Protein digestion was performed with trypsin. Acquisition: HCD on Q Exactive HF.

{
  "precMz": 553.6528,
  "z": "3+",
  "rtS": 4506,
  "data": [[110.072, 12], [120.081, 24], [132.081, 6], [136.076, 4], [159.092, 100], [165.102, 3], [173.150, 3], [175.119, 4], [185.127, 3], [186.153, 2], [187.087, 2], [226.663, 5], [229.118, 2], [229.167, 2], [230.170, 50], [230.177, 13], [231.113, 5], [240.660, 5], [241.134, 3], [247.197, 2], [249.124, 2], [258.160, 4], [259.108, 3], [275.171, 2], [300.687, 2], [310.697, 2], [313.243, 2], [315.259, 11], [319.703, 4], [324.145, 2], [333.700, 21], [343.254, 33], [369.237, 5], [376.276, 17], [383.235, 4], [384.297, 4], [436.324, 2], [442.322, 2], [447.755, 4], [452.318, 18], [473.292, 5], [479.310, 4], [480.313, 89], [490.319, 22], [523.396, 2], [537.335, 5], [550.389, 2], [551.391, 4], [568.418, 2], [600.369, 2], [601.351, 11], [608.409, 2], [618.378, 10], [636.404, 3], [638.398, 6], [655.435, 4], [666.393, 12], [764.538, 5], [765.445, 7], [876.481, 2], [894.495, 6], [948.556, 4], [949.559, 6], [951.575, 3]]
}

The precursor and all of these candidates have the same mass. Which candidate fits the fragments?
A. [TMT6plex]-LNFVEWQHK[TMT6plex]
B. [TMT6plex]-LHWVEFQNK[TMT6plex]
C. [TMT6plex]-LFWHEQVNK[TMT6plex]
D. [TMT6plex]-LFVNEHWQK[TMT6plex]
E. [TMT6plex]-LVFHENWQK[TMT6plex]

Candidate B: [TMT6plex]-LHWVEFQNK[TMT6plex]. Tally of matched b and y ions: 2 for A, 11 for B, 3 for C, 3 for D and 3 for E.

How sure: 99%
Fragment assignments:
376.276,y1 +K[TMT6plex]
490.319,y2 +N
618.378,y3 +Q
765.445,y4 +F
343.254,b1 +[TMT6plex]-L
480.313,b2 +H
240.660,b2++
666.393,b3 +W
333.700,b3++
383.235,b4++ +V
447.755,b5++ +E
473.292,y2-NH3
600.369,y3-H2O
601.351,y3-NH3
315.259,a1
452.318,a2
638.398,a3
229.118,int. VE
324.145,int. HW
110.072,imm(H)
120.081,imm(F)
159.092,imm(W)
230.170,tag ion